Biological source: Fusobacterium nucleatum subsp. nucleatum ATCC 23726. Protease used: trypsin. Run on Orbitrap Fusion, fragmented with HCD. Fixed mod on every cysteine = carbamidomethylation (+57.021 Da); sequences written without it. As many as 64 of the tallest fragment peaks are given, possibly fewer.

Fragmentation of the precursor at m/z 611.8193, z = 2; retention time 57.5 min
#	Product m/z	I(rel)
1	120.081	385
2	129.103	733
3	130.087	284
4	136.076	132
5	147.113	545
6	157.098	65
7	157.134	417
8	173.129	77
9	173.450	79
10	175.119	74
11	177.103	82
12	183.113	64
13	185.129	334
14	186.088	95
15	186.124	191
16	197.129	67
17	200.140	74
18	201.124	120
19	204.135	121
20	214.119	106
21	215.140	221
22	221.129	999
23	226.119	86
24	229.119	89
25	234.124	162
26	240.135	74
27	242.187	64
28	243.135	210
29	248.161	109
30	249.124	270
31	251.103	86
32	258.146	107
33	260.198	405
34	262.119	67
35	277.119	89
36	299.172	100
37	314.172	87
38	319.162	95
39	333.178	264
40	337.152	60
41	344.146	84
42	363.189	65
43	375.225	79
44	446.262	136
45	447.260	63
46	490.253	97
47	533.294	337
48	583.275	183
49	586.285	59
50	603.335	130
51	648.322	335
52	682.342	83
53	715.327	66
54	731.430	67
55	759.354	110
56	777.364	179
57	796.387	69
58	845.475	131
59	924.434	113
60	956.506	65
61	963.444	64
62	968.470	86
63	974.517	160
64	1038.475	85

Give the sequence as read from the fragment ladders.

The neutral mass of the precursor (m/z 611.8193, 2+) is 1221.624 Da.

y fragments, read from the C-terminus, starting with one water and one proton (19.018):
y1 147.113: +128.095 = K
y2 260.198: +113.085 = L/I
y3 375.225: +115.027 = D
y4 490.253: +115.028 = D
y5 603.335: +113.082 = L/I
y6 731.430: +128.095 = K
y7 845.475: +114.045 = N
y8 974.517: +129.042 = E
Interval from the last y ion to the full peptide (MH+): 248.11 = perhaps F + T (order unknown)

b ladder as read from the N-terminus, with a proton (1.007) as the base:
b2 249.124: +248.117 = perhaps F + T (order unknown)
b? 963.444: +714.320 = a gap, left open
Remaining mass between the last b ion and MH+ - H2O: 241.18 = perhaps K + L/I (order unknown)

Together the steps give {248.117}ENKLDDLK, with each open stretch written as its mass. L stands for leucine or isoleucine, which have the same mass.

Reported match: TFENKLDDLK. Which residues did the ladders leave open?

248.117: TF, 248.116 by calculation
The peptide's calculated mass is 1221.624 Da.

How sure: 0.99
Peak assignments: 120.081 [imm F]; 129.103 [y1-H2O]; 130.087 [y1-NH3]; 147.113 [y1]; 221.129 [a2]; 242.187 [y2-H2O]; 249.124 [b2]; 260.198 [y2]; 344.146 [internal LDD]; 375.225 [y3]; 490.253 [y4]; 603.335 [y5]; 731.430 [y6]; 845.475 [y7]; 956.506 [y8-H2O]; 963.444 [b8]; 974.517 [y8]